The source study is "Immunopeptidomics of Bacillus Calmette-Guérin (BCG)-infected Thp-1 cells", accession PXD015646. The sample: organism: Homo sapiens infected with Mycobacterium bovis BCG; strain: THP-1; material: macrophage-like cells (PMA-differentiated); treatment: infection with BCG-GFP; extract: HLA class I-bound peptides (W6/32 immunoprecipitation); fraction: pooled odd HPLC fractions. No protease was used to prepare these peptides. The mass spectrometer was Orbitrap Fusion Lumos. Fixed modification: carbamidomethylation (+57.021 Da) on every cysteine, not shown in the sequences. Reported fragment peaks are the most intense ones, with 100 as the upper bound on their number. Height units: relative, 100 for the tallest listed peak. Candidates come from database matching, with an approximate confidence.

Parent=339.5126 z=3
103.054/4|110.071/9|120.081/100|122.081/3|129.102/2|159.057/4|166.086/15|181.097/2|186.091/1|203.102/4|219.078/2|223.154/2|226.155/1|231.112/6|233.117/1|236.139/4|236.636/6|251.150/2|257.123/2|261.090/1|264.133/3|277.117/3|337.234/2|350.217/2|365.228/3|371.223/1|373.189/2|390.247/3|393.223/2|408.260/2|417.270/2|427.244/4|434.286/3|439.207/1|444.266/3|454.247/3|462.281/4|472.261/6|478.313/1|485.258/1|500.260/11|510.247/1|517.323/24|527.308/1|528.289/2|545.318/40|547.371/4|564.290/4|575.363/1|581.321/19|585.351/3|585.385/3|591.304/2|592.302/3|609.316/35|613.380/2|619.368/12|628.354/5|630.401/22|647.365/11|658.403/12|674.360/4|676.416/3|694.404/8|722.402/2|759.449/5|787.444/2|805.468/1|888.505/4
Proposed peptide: M[Oxidation]PKVHIEF (95%)
Mods: oxidation on M1; Monoisotopic mass: 1015.5161 Da; Backbone bonds with an ion: 5 of 7; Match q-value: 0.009; Protein: Vigilin (HDLBP, Q00341); Order taken from the database: M1-K3
What each peak is:
110.071,H immonium
120.081,F immonium
166.086,y1
181.097,b2-CH4SO
223.154,int(HI-CO)
226.155,int(PK)
236.636,b4++
251.150,int(HI)
264.133,y4-H2O++
277.117,y2-H2O
350.217,int(VHI)
365.228,int(KVH)
373.189,b3
408.260,b4-CH4SO
444.266,a4
454.247,b4-H2O
462.281,int(PKVH)
472.261,b4
478.313,int(KVHI)
545.318,b5-CH4SO
575.363,int(PKVHI)
581.321,a5
591.304,b5-H2O
609.316,b5
658.403,b6-CH4SO
694.404,a6
722.402,b6
787.444,b7-CH4SO